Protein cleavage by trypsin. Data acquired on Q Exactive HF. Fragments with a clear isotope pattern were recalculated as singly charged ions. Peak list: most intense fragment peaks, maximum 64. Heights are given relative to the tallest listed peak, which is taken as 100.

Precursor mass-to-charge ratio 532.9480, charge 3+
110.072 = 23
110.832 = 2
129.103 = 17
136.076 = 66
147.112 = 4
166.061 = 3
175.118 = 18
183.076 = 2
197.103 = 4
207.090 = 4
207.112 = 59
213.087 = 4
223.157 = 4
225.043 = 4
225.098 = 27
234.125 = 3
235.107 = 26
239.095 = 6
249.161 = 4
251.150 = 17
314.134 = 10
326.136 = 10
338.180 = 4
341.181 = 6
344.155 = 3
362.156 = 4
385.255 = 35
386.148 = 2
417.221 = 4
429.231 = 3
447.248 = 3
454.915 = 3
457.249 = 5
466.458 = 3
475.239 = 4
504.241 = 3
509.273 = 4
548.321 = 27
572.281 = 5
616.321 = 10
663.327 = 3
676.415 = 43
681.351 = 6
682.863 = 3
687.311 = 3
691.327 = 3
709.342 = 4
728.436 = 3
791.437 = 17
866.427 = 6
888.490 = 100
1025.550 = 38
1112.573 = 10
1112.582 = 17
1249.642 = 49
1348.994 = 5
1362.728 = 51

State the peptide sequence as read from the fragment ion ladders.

The precursor sits at m/z 532.9480 with charge 3+, so the neutral mass is 1595.822 Da.

y fragments, read from the C-terminus, starting with one water and one proton (19.018):
y1 175.118: +156.100 = R
y3 385.255: +210.137 = perhaps L/I + P (order unknown)
y4 548.321: +163.066 = Y
y5 676.415: +128.094 = K
y6 791.437: +115.022 = D
y7 888.490: +97.053 = P
y8 1025.550: +137.060 = H
y9 1112.582: +87.032 = S
y10 1249.642: +137.060 = H
y11 1362.728: +113.086 = L/I
Subtract the last y ion from the whole peptide (MH+): 234.10 = perhaps A + Y, or F + S, or H + P (order unknown)

b series, read from the N-terminus, starting from a proton (1.007):
b2 235.107: +234.100 = perhaps A + Y, or F + S, or H + P (order unknown)
b(n) 572.281: +337.174 = unidentified residues
b(n) 709.342: +137.061 = H

Reading, N- to C-terminus: {234.100}LHSHPDKY{210.137}R (unresolved stretches are given as masses). I and L are not distinguished.

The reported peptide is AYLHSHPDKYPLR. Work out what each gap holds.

The gap of 234.100 is AY, calculated 234.100.
The gap of 210.137 is PL, calculated 210.137.
Its calculated mass is 1595.821 Da, and the precursor gives 1595.822.

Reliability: confident, 99%
Peak annotations: y1 at 175.118; y3 at 385.255; y4 at 548.321; y5 at 676.415; y6 at 791.437; y7 at 888.490; y8 at 1025.550; y9 at 1112.582; y10 at 1249.642; y10^3 at 417.221; y11 at 1362.728; y11^3 at 454.915; b2 at 235.107; b5 at 572.281; b6 at 709.342; y10-H2O^2 at 616.321; b4-H2O^2 at 234.125; b6-H2O at 691.327; a2 at 207.112; internal HS-CO at 197.103; internal PD at 213.087; internal LH-CO at 223.157; internal HS at 225.098; internal LH at 251.150; internal LHS at 338.180; internal PDK at 341.181; internal HSH at 362.156; internal LHSH at 475.239; internal PDKY at 504.241; H immonium at 110.072; Y immonium at 136.076